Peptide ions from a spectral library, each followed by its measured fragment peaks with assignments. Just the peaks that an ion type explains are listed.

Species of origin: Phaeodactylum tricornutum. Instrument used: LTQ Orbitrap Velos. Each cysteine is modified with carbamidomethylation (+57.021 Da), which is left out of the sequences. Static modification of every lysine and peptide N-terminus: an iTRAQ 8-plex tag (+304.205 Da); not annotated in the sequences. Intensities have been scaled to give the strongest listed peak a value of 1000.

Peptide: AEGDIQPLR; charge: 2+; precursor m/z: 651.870
157.1073  50 y1-H2O;
175.1191  604 y1;
211.1450  56 int PL;
305.2145  151 intact tag;
368.2289  433 y3-NH3;
376.2492  400 b1;
385.2563  326 y3;
505.2886  186 b2;
513.3121  97 y4;
562.3153  63 b3;
626.3994  1000 y5;
642.8637  183 prec-H2O 2+;
677.3384  650 b4;
741.4305  80 y6;
790.4251  165 b5;
798.4462  425 y7;
910.4709  55 y8-NH3;
918.4799  419 b6;
927.4911  556 y8;
1128.6250  98 b8
Certainty: 99%

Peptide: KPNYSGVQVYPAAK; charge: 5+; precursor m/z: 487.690
136.0755  737 imm. Y;
345.7239  256 y4 2+;
369.2591  644 b1 2+;
451.3142  1000 y1;
474.8058  122 b3 2+;
505.3221  199 y2-NH3;
522.3519  318 y2;
593.3864  206 y3;
628.3621  305 b6 2+;
677.8984  280 b7 2+;
690.4429  334 y4;
741.9294  398 b8 2+;
791.4639  130 b9 2+
Certainty: 99%

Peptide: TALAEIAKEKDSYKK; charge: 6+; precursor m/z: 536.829
102.0548  59 imm. E;
305.2050  171 intact tag;
314.1714  79 int LAE;
406.2548  232 b1;
442.3088  72 y2 2+;
449.2981  89 a2;
451.3136  212 y1;
459.2821  258 b2-H2O;
477.2931  1000 b2;
561.0153  120 y6 3+;
562.3799  53 a3;
567.3575  258 y4 2+;
572.3671  59 b3-H2O;
590.3777  440 b3;
604.0281  224 y7 3+;
624.8705  234 y5 2+;
661.4152  162 b4;
790.4586  216 b5
Certainty: 99%

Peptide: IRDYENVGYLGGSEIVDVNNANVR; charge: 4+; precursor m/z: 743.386
102.0546  135 imm. E;
136.0758  241 imm. Y;
175.1188  136 y1;
187.1077  61 int VD-CO;
215.1027  58 int VD;
217.0823  55 int SE;
328.1883  48 int IVD;
388.2304  70 y3;
459.2679  112 y4;
548.2891  153 b6 2+;
573.3091  146 y5;
597.8234  128 b7 2+;
626.3334  785 b8 2+;
670.3244  62 y6-NH3;
687.3528  490 y6;
707.8654  745 b9 2+;
764.4054  321 b10 2+;
769.3989  59 y7-NH3;
786.4239  325 y7;
792.9194  270 b11 2+;
821.4295  244 b12 2+;
855.9412  250 b13-H2O 2+;
856.4413  292 b13-NH3 2+;
864.9462  139 b13 2+;
884.4252  63 y8-NH3;
901.4489  1000 y8;
920.4616  241 b14-H2O 2+;
929.4660  702 b14 2+;
983.4955  89 y9-NH3;
986.0186  77 b15 2+;
986.5031  126 y19-H2O 2+;
1000.5181  537 y9;
1093.0651  70 b17 2+;
1113.6119  108 y10;
1194.6329  93 b7;
1195.6218  60 b7 isotope;
1251.6566  100 b8;
1414.7288  180 b9
Certainty: 99%